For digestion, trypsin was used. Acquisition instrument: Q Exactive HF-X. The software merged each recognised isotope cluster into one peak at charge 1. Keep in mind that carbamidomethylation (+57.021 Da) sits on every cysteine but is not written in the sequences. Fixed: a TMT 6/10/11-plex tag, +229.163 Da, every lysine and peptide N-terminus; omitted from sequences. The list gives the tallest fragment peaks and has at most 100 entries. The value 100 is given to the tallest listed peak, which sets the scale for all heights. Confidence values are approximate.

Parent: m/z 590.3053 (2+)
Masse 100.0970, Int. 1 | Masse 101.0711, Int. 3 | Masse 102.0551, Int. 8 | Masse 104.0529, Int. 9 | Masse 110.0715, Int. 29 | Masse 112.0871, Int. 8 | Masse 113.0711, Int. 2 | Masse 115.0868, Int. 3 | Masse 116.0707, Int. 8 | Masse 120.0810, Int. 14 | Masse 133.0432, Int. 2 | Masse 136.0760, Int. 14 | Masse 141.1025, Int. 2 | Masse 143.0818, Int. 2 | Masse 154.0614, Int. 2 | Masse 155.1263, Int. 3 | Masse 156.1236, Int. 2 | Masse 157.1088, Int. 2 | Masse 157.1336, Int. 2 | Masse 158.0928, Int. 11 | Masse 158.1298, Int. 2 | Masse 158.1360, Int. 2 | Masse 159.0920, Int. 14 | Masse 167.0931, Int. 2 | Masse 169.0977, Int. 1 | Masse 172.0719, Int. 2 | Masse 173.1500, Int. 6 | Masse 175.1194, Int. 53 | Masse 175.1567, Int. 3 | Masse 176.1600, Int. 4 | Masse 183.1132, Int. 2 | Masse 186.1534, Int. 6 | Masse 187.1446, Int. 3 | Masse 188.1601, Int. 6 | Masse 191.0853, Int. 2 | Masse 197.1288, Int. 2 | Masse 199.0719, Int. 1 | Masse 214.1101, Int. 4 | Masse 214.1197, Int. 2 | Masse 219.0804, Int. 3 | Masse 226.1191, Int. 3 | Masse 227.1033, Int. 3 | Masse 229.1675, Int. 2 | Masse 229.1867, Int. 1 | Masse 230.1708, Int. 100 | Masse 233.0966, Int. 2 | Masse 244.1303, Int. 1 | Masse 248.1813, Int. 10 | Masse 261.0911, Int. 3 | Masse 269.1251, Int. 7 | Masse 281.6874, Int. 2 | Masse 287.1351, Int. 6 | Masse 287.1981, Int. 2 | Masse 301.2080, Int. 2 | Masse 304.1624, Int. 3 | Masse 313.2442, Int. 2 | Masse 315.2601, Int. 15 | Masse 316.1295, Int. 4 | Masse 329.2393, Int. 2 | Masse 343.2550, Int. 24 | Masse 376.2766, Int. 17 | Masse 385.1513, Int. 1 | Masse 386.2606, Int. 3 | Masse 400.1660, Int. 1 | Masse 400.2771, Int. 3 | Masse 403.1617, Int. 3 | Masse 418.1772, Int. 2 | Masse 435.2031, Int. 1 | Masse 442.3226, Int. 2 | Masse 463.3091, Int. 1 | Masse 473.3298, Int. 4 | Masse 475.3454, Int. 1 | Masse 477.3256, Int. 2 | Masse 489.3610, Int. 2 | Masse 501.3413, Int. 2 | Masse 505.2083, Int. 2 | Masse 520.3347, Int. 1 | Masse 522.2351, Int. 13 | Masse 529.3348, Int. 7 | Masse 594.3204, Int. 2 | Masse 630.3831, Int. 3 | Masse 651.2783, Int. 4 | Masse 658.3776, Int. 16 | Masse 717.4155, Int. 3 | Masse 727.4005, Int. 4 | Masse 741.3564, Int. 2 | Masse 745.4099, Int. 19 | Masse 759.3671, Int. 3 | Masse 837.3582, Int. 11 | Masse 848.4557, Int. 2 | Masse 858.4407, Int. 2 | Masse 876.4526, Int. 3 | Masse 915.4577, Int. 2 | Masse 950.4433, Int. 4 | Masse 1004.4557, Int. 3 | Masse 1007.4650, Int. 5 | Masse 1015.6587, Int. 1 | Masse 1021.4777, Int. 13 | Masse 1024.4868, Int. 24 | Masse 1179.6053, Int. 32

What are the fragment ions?
175.1194 (y1), 304.1624 (y2), 435.2031 (y3), 522.2351 (y4), 651.2783 (y5), 837.3582 (y6), 343.2550 (b1), 529.3348 (b2), 658.3776 (b3), 745.4099 (b4), 876.4526 (b5), 157.1088 (y1-H2O), 158.0928 (y1-NH3), 287.1351 (y2-NH3), 418.1772 (y3-NH3), 505.2083 (y4-NH3), 727.4005 (b4-H2O), 858.4407 (b5-H2O), 315.2601 (a1), 501.3413 (a2), 630.3831 (a3), 717.4155 (a4), 848.4557 (a5), 1179.6053 (p), 385.1513 (int. WES-H2O), 403.1617 (int. WES), 102.0551 (immonium E), 104.0529 (immonium M), 112.0871 (immonium R-NH3), 159.0920 (immonium W), 230.1708 (whole tag)

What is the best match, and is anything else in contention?
#1 LWESMER	firm, 99%

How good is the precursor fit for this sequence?
We calculate m/z 590.3051, so the error is +0.3 ppm.